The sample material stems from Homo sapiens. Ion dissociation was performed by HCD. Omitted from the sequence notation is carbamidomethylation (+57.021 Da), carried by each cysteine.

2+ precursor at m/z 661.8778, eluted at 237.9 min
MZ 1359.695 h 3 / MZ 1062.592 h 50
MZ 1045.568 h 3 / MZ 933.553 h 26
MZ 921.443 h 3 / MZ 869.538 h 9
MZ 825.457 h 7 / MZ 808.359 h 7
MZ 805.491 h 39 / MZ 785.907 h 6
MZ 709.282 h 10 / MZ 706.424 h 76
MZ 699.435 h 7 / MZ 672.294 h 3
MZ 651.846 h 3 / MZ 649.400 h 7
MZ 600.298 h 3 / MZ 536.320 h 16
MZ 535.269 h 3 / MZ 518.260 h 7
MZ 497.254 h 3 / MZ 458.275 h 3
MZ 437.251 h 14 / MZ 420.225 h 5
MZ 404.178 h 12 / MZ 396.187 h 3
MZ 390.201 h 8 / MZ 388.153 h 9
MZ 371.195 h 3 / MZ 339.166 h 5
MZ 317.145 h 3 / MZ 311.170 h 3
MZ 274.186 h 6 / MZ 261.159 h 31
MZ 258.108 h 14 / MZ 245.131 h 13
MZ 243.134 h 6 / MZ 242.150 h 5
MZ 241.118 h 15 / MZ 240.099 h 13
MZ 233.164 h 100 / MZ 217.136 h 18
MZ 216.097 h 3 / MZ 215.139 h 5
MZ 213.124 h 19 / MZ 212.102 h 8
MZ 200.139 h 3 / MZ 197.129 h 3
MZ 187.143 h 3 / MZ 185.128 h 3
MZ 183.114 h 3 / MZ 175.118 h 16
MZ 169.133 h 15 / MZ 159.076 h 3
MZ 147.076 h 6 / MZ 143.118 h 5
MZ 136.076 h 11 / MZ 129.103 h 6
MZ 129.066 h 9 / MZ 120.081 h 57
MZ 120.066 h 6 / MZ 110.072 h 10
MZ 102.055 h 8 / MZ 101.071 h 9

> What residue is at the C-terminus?
It is arginine (R).

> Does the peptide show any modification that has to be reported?
None.

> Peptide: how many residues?
Residues: 11.

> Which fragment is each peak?
y1 (175.118), y2 (274.186), y3 (437.251), y4 (536.320), y5 (649.400), y6 (706.424), y7 (805.491), y8 (933.553), y9 (1062.592), b2 (261.159), b3 (390.201), b4 (518.260), y3-NH3 (420.225), y9-NH3 (1045.568), b5-NH3 (600.298), a2 (233.164), int. IE-CO (215.139), int. EQ-H2O (240.099), int. IE (243.134), int. EQ (258.108), int. IEQ (371.195), imm Q (101.071), imm E (102.055), imm F (120.081), imm Y (136.076)

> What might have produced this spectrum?
FIEQVGLVYVR (confidence 99%)

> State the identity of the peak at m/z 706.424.
m/z 706.424 is assigned as y6, that is, the last 6 residues (GLVYVR), charge 1+.

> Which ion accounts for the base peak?
Assignment for m/z 233.164: a2, i.e. the first 2 residues (FI), charge 1+, minus CO.

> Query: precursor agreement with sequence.
Taking 661.8770 as the calculated m/z, the error equals +1.2 ppm.

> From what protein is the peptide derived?
RNA helicase aquarius (AQR, O60306), residues 583 to 593.